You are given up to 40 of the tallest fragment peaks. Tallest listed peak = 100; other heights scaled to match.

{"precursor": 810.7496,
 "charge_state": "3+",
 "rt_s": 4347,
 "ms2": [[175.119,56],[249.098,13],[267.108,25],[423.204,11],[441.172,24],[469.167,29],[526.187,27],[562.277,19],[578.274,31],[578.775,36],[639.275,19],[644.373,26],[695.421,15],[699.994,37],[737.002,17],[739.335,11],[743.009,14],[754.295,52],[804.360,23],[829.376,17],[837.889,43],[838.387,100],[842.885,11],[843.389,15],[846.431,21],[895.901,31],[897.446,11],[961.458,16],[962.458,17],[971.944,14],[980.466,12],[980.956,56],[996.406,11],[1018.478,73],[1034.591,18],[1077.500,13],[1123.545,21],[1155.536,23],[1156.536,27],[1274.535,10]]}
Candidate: KVTPIDSPPVWSPEGYMALQSK (confidence 60%)
Measured neutral mass: 2429.227 Da
Ions assigned: y10++ = 562.277; y8 = 897.446; b10 = 1034.591; y10 = 1123.545

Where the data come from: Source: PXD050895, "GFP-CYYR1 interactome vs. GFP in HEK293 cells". The biological material was derived from Homo sapiens. Recorded for this sample: strain: HEK293; material: cell lysate; extract: GFP-Trap affinity pull-down. Protease for the digest: trypsin. Precursors were fragmented using HCD; instrument: Q Exactive HF-X.